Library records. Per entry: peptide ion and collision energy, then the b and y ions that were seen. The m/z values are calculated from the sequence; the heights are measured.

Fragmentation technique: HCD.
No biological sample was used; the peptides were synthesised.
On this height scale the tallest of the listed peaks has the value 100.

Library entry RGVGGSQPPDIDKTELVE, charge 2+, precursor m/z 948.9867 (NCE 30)
  247.1288 / 3 <y2>
  313.1983 / 4 <b3>
  427.2412 / 2 <b5>
  514.2732 / 7 <b6>
  590.3032 / 2 <y5>
  642.3318 / 100 <b7>
  654.3387 / 3 <b13++>
  704.8626 / 19 <b14++>
  718.3981 / 5 <y6>
  739.3846 / 11 <b8>
  769.3839 / 49 <b15++>
  825.9259 / 30 <b16++>
  833.4251 / 4 <y7>
  875.4601 / 29 <b17++>
  946.5092 / 3 <y8>
  951.4643 / 32 <b10>
  1064.5483 / 21 <b11>
  1158.5889 / 2 <y10>
  1179.5753 / 26 <b12>
  1255.6416 / 10 <y11>
  1307.6703 / 10 <b13>
  1408.7179 / 3 <b14>

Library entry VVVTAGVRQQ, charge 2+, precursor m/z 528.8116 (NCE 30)
  147.0764 / 19 <y1>
  199.1441 / 100 <b2>
  275.1350 / 2 <y2>
  298.2125 / 15 <b3>
  329.6852 / 2 <y6++>
  380.2090 / 5 <y7++>
  399.2602 / 6 <b4>
  429.7432 / 7 <y8++>
  431.2361 / 14 <y3>
  527.3188 / 2 <b6>
  530.3045 / 8 <y4>
  587.3260 / 62 <y5>
  658.3631 / 58 <y6>
  759.4108 / 93 <y7>
  782.4883 / 2 <b8>
  858.4792 / 96 <y8>
  957.5476 / 5 <y9>

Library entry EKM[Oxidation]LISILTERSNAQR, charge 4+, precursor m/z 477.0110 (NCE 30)
  175.1190 / 17 <y1>
  258.1448 / 2 <b2>
  303.1775 / 2 <y2>
  358.8599 / 2 <y9+++>
  366.1990 / 5 <y6++>
  374.2146 / 4 <y3>
  405.1802 / 1 <b3>
  430.7203 / 10 <y7++>
  473.2621 / 8 <b12+++>
  481.2441 / 87 <y8++>
  518.2643 / 7 <b4>
  523.3018 / 1 <b9++>
  537.7861 / 100 <y9++>
  575.2896 / 3 <y5>
  587.8231 / 3 <b10++>
  592.6647 / 2 <y15+++>
  594.3282 / 30 <y10++>
  631.3484 / 5 <b5>
  637.8442 / 66 <y11++>
  665.8736 / 4 <b11++>
  694.3862 / 3 <y12++>
  718.3804 / 4 <b6>
  831.4645 / 2 <b7>

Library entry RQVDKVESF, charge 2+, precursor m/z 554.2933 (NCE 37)
  166.0863 / 53 <y1>
  253.1183 / 39 <y2>
  285.1670 / 8 <b2>
  363.7165 / 21 <b6++>
  384.2354 / 16 <b3>
  428.2378 / 22 <b7++>
  471.7538 / 13 <b8++>
  499.2623 / 100 <b4>
  609.3243 / 2 <y5>
  627.3573 / 68 <b5>
  726.4257 / 29 <b6>
  855.4683 / 21 <b7>

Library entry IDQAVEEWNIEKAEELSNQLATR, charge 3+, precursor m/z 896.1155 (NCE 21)
  175.1190 / 17 <y1>
  229.1183 / 15 <b2>
  276.1666 / 38 <y2>
  347.2037 / 46 <y3>
  357.1768 / 35 <b3>
  428.2140 / 43 <b4>
  451.7563 / 8 <y8++>
  460.2878 / 24 <y4>
  516.2776 / 4 <y9++>
  527.2824 / 41 <b5>
  580.7990 / 3 <y10++>
  588.3464 / 16 <y5>
  616.3175 / 1 <y11++>
  656.3250 / 14 <b6>
  680.3650 / 17 <y12++>
  702.3893 / 40 <y6>
  728.3594 / 4 <b12++>
  744.8863 / 17 <y13++>
  763.8779 / 14 <b13++>
  785.3676 / 12 <b7>
  789.4213 / 85 <y7>
  801.4283 / 11 <y14++>
  828.3992 / 30 <b14++>
  858.4498 / 19 <y15++>
  892.9205 / 59 <b15++>
  902.5054 / 34 <y8>
  949.4625 / 29 <b16++>
  951.4894 / 33 <y16++>
  971.4469 / 8 <b8>
  992.9786 / 13 <b17++>
  1016.0107 / 29 <y17++>
  1031.5480 / 29 <y9>
  1050.0000 / 4 <b18++>
  1080.5320 / 100 <y18++>
  1085.4899 / 6 <b9>
  1114.0293 / 15 <b19++>
  1130.0662 / 52 <y19++>
  1160.5906 / 12 <y10>
  1165.5848 / 38 <y20++>
  1170.5713 / 14 <b20++>
  1198.5739 / 8 <b10>
  1206.0898 / 9 <b21++>
  1229.6140 / 9 <y21++>
  1231.6277 / 7 <y11>
  1256.6138 / 4 <b22++>
  1287.1276 / 12 <y22++>
  1327.6165 / 5 <b11>
  1526.7485 / 2 <b13>
  1655.7911 / 2 <b14>
  1784.8337 / 2 <b15>

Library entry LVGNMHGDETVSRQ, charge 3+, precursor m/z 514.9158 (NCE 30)
  147.0764 / 6 <y1>
  213.1598 / 10 <b2>
  303.1775 / 1 <y2>
  390.2096 / 7 <y3>
  489.2780 / 4 <y4>
  514.7414 / 20 <y9++>
  580.2617 / 6 <y10++>
  590.3256 / 4 <y5>
  637.2831 / 3 <y11++>
  665.7939 / 100 <y12++>
  715.3281 / 31 <y13++>
  719.3682 / 4 <y6>
  834.3952 / 3 <y7>
  891.4166 / 17 <y8>
  1028.4756 / 5 <y9>

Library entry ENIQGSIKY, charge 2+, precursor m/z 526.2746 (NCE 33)
  182.0812 / 36 <y1>
  244.0928 / 87 <b2>
  310.1761 / 100 <y2>
  348.1898 / 3 <y6++>
  357.1768 / 15 <b3>
  404.7318 / 5 <y7++>
  423.2602 / 12 <y3>
  485.2354 / 2 <b4>
  510.2922 / 10 <y4>
  542.2569 / 1 <b5>
  567.3137 / 85 <y5>
  629.2889 / 2 <b6>
  695.3723 / 43 <y6>
  808.4564 / 28 <y7>
  922.4993 / 4 <y8>

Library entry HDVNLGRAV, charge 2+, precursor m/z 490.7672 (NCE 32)
  118.0863 / 2 <y1>
  189.1234 / 2 <y2>
  253.0931 / 74 <b2>
  352.1616 / 8 <b3>
  396.7092 / 8 <b7++>
  402.2459 / 8 <y4>
  432.2278 / 3 <b8++>
  466.2045 / 5 <b4>
  515.3300 / 9 <y5>
  579.2885 / 3 <b5>
  629.3729 / 34 <y6>
  728.4413 / 75 <y7>
  843.4683 / 100 <y8>

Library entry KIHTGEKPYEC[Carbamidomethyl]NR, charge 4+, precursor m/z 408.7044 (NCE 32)
  175.1190 / 14 <y1>
  190.1263 / 2 <b3++>
  225.0999 / 3 <y3++>
  269.1608 / 3 <b5++>
  289.1619 / 18 <y2>
  352.1942 / 4 <b9+++>
  379.2452 / 7 <b3>
  419.6793 / 28 <y6++>
  449.1925 / 79 <y3>
  464.2104 / 21 <y11+++>
  483.7267 / 12 <y7++>
  501.9052 / 4 <y12+++>
  548.2480 / 3 <y8++>
  576.7587 / 17 <y9++>
  578.2351 / 61 <y4>
  627.2826 / 23 <y10++>
  666.3569 / 3 <b6>
  695.8121 / 5 <y11++>
  741.2985 / 28 <y5>
  838.3512 / 100 <y6>
  966.4462 / 3 <y7>

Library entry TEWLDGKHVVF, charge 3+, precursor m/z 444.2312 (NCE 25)
  166.0863 / 100 <y1>
  231.0975 / 74 <b2>
  265.1547 / 26 <y2>
  343.7029 / 18 <y6++>
  401.2163 / 9 <y7++>
  417.1768 / 11 <b3>
  457.7584 / 19 <y8++>
  484.2352 / 21 <b8++>
  501.2820 / 6 <y4>
  530.2609 / 4 <b4>
  533.7695 / 25 <b9++>
  550.7980 / 95 <y9++>
  583.3036 / 6 <b10++>
  615.3193 / 19 <y10++>
  686.3984 / 10 <y6>
  702.3093 / 3 <b6>
  801.4254 / 37 <y7>
  830.4043 / 5 <b7>
  914.5094 / 14 <y8>
  967.4632 / 6 <b8>
  1066.5316 / 3 <b9>

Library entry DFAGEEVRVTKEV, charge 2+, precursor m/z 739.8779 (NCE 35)
  118.0863 / 5 <y1>
  247.1288 / 2 <y2>
  263.1026 / 100 <b2>
  334.1397 / 19 <b3>
  375.2238 / 10 <y3>
  391.1612 / 8 <b4>
  476.2715 / 3 <y4>
  520.2038 / 3 <b5>
  573.3117 / 6 <y10++>
  608.8303 / 10 <y11++>
  649.2464 / 4 <b6>
  681.3384 / 21 <b12++>
  682.3644 / 5 <y12++>
  731.4410 / 15 <y6>
  830.5094 / 23 <y7>
  904.4159 / 11 <b8>
  959.5520 / 25 <y8>
  1003.4843 / 5 <b9>
  1088.5946 / 14 <y9>
  1104.5320 / 9 <b10>
  1145.6161 / 73 <y10>
  1216.6532 / 47 <y11>
  1232.6270 / 14 <b11>

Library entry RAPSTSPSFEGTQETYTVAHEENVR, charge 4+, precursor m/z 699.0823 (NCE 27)
  175.1190 / 4 <y1>
  325.1983 / 2 <b3>
  349.1850 / 3 <b7++>
  388.2303 / 3 <y3>
  392.1908 / 2 <y6++>
  392.7010 / 6 <b8++>
  412.2303 / 6 <b4>
  427.7094 / 4 <y7++>
  466.2352 / 5 <b9++>
  477.2436 / 2 <y8++>
  513.2780 / 15 <b5>
  517.2729 / 5 <y4>
  525.9181 / 4 <y13+++>
  527.7675 / 7 <y9++>
  530.7565 / 11 <b10++>
  559.2673 / 5 <b11++>
  559.6006 / 3 <y14+++>
  600.3100 / 100 <b6>
  609.2991 / 14 <y10++>
  609.7911 / 11 <b12++>
  646.3155 / 8 <y5>
  659.8229 / 26 <y11++>
  670.6448 / 7 <y17+++>
  724.3442 / 34 <y12++>
  732.0064 / 39 <y19+++>
  761.0171 / 2 <y20+++>
  783.3744 / 17 <y6>
  784.3948 / 49 <b8>
  788.3735 / 30 <y13++>
  788.8655 / 20 <b15++>
  838.8973 / 21 <y14++>
  854.4115 / 27 <y7>
  867.4081 / 94 <y15++>
  931.4632 / 23 <b9>
  931.9294 / 36 <y16++>
  953.4799 / 10 <y8>
  1005.4636 / 18 <y17++>
  1005.9738 / 23 <b19++>
  1048.9796 / 13 <y18++>
  1054.5276 / 13 <y9>
  1060.5059 / 14 <b10>
  1097.5060 / 10 <y19++>
  1117.5272 / 7 <b11>
  1217.5909 / 6 <y10>
  1218.5750 / 5 <b12>
  1318.6385 / 4 <y11>

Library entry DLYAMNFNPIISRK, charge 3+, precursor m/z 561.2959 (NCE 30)
  147.1128 / 6 <y1>
  229.1183 / 44 <b2>
  303.2139 / 2 <y2>
  357.2371 / 11 <y6++>
  390.2459 / 14 <y3>
  392.1816 / 15 <b3>
  414.2585 / 4 <y7++>
  463.2187 / 6 <b4>
  487.7927 / 6 <y8++>
  503.3300 / 18 <y4>
  544.8142 / 23 <y9++>
  610.3344 / 59 <y10++>
  616.4141 / 4 <y5>
  645.8530 / 83 <y11++>
  713.4669 / 54 <y6>
  727.3846 / 100 <y12++>
  827.5098 / 19 <y7>
  855.3705 / 1 <b7>
  974.5782 / 9 <y8>
  1088.6211 / 6 <y9>
  1219.6616 / 2 <y10>

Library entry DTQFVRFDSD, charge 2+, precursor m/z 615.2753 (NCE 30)
  134.0448 / 12 <y1>
  217.0819 / 24 <b2>
  221.0768 / 33 <y2>
  336.1038 / 3 <y3>
  345.1405 / 22 <b3>
  483.1722 / 3 <y4>
  492.2089 / 13 <b4>
  507.2380 / 3 <y8++>
  548.7565 / 2 <b9++>
  639.2733 / 51 <y5>
  738.3417 / 61 <y6>
  747.3784 / 12 <b6>
  885.4101 / 100 <y7>
  894.4468 / 6 <b7>
  1009.4738 / 17 <b8>
  1013.4687 / 30 <y8>
  1096.5059 / 3 <b9>